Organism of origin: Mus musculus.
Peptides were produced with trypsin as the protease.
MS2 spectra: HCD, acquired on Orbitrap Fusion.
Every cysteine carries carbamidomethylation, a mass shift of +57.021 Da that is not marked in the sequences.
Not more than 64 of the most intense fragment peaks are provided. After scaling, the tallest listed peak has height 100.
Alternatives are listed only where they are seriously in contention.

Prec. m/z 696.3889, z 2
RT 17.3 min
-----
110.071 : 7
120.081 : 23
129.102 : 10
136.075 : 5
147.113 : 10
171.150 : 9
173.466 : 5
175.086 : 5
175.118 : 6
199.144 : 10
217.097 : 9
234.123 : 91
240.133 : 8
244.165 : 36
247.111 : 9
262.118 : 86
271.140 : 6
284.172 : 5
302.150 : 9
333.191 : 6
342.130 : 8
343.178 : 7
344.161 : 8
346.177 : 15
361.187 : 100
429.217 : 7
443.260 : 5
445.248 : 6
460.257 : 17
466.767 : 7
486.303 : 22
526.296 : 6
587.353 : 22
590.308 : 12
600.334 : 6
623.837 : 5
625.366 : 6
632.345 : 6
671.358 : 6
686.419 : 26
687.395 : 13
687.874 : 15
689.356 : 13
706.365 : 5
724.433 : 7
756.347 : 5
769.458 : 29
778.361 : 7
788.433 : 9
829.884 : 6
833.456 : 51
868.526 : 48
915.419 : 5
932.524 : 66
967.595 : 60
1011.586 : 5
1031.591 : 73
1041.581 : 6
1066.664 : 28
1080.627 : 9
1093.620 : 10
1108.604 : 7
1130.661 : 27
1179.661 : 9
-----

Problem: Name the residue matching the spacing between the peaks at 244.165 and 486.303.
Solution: That is a gap of 242.138, so it matches lysine (K) with a diglycine remnant of ubiquitin (residue mass 242.138).

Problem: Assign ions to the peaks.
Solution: {"147.113": "y1 +K", "244.165": "y2 +P", "486.303": "y3 +K[GG]", "587.353": "y4 +T", "686.419": "y5 +V", "833.456": "y6 +M[Oxidation]", "932.524": "y7 +V", "466.767": "y7(2+)", "1031.591": "y8 +V", "1130.661": "y9 +V", "262.118": "b2 +NF", "361.187": "b3 +V", "460.257": "b4 +V", "706.365": "b6 +VM[Oxidation]", "129.102": "y1-H2O", "769.458": "y6-CH4SO", "868.526": "y7-CH4SO", "967.595": "y8-CH4SO", "1066.664": "y9-CH4SO", "343.178": "b3-H2O", "344.161": "b3-NH3", "234.123": "a2", "333.191": "a3", "687.874": "precursor-NH3(2+)", "171.150": "internal VV-CO", "199.144": "internal VV", "247.111": "internal VM[Oxidation]", "346.177": "internal VVM[Oxidation]", "443.260": "internal VTK[GG]", "445.248": "internal VVVM[Oxidation]", "120.081": "imm(F)"}

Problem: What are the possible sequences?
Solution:
#1 NFVVVM[Oxidation]VTK[GG]PK - high

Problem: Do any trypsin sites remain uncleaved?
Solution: No site was missed.

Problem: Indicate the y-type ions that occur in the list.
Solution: y1, y2, y3, y4, y5, y6, y7, y8 and y9.

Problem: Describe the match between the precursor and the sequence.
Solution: Against the calculated m/z of 696.3894, the error is -0.7 ppm.

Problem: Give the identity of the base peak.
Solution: m/z 361.187 is labelled b3, which refers to the first 3 residues (NFV), charge 1+.